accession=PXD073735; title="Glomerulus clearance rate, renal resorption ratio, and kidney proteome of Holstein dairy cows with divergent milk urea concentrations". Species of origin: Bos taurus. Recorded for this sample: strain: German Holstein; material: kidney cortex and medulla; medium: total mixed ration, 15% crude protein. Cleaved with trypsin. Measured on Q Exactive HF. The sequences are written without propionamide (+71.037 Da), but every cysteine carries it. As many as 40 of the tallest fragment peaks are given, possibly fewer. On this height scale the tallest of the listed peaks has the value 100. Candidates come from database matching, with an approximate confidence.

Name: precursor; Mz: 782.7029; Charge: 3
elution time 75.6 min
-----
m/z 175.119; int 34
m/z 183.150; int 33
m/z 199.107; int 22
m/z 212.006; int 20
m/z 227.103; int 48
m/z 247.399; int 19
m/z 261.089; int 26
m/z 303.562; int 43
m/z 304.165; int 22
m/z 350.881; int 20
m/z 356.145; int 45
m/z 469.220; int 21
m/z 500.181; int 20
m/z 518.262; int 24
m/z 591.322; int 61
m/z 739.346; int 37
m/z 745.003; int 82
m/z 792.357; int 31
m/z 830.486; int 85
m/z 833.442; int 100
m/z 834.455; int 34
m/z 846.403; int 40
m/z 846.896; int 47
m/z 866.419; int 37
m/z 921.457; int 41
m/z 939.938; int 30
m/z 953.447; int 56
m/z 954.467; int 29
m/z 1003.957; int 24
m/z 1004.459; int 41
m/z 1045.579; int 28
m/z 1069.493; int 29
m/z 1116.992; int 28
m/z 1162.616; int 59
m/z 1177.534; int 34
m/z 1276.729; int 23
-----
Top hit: LPEEWSQWLSHSGW[Dioxidation]PGYVR [90%]
Calculated mass: 2345.0865 Da
Mass error: +0.1 ppm
Precursor neutral mass: 2345.087 Da
Residues whose order the peaks leave open: P2-E3, S6-L9, S10-H11, G13-W14, P15-V18
Labelled peaks: y1 (175.119), a2 (183.150), PEE internal (356.145), b4 (469.220), y5 (591.322), y18 3+ (745.003), y6-NH3 (792.357), y14 2+ (846.403), y7 (866.419), y8 (953.447), y16 2+ (1003.957), y16 2+ iso1 (1004.459), y18 2+ (1116.992), y10 (1177.534)